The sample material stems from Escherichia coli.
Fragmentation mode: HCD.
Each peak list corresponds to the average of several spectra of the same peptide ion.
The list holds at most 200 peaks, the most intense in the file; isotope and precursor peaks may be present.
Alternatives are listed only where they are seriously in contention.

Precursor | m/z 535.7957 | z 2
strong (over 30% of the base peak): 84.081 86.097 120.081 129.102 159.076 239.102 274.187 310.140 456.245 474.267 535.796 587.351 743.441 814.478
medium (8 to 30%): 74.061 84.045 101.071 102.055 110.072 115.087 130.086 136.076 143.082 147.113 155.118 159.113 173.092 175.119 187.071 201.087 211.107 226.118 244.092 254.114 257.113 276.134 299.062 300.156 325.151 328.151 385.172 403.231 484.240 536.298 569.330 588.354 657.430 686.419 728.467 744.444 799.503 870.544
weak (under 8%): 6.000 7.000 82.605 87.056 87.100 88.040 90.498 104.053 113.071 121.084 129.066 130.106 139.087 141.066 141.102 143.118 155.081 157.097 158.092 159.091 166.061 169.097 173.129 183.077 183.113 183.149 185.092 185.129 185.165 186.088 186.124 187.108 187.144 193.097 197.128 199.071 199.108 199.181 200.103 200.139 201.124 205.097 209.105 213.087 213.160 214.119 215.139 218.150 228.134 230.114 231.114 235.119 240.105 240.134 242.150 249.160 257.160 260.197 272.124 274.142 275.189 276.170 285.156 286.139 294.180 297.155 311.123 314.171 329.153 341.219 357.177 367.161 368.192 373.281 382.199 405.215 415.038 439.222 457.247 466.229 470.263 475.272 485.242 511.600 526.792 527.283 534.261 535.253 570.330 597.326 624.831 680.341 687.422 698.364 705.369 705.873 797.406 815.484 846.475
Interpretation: TAPN(+0.98)IVAVER
Assignment confidence: 0.60
Other contenders: TAPN(+0.98)VIAVER, probability 0.35
Fragment assignments for the first candidate:
  175.119 y1
  403.231 y3
  474.267 y4
  686.419 y6
  173.092 b2
  385.172 b4
  597.326 b6
  158.092 y1-NH3
  155.081 b2-H2O
  367.161 b4-H2O
  74.061 a1
  242.150 a3
  357.177 a4
  569.330 a6
  526.792 precursor-H2O++
  527.283 precursor-NH3++
  535.796 precursor++
  84.045 imm E-H2O
  86.097 imm L/I
  102.055 imm E
  87.100 imm L/I iso1
  475.272 y4 iso1
  536.298 precursor++ iso1
  570.330 a6 iso1
  687.422 y6 iso1